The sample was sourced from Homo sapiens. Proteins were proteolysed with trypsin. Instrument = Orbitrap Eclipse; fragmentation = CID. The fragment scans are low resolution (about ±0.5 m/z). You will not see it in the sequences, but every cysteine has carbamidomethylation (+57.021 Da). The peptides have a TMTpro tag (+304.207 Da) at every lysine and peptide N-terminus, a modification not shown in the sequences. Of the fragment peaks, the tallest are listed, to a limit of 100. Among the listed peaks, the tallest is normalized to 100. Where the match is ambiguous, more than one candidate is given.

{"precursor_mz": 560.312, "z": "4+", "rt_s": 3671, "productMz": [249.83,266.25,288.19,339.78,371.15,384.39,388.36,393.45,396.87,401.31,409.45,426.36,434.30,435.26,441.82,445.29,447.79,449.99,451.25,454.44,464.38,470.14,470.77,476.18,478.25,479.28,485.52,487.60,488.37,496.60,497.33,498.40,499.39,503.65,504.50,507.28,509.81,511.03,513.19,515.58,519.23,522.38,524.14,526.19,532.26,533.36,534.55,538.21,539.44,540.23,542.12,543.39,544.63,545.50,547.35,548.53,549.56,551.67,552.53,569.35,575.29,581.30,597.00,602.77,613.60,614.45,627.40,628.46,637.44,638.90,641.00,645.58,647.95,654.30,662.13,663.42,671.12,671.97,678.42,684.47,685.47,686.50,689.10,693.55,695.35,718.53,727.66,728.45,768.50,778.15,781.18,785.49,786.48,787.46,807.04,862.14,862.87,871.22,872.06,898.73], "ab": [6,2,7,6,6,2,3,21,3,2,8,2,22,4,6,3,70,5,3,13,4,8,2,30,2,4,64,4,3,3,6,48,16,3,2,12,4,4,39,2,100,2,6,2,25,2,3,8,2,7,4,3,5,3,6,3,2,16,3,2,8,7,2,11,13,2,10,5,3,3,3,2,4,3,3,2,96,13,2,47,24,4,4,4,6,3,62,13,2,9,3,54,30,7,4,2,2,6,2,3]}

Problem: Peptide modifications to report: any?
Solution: Yes. To report: oxidation on M3.

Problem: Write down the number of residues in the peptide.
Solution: It contains 14 residues.

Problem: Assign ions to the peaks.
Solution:
288.19,y2+
498.40,y4+
627.40,y5+
684.47,y6+
785.49,y7+
393.45,y7++
507.28,y9++
434.30,b1+
678.42,b3+
613.60,b5++
671.12,b6++
727.66,b7++
778.15,b8++
435.26,b1+ 13C
499.39,y4+ 13C
628.46,y5+ 13C
685.47,y6+ 13C
786.48,y7+ 13C

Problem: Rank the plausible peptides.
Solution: EPM(ox)KDDITGEPLIR, probability 99%

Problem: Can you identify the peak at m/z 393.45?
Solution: At m/z 393.45: y7++, corresponding to the last 7 residues (TGEPLIR), charge 2+.

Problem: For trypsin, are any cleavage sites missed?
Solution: 1 skipped, after K4.

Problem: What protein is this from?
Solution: Adenylate kinase 2, mitochondrial (AK2, P54819), residues 161 to 174.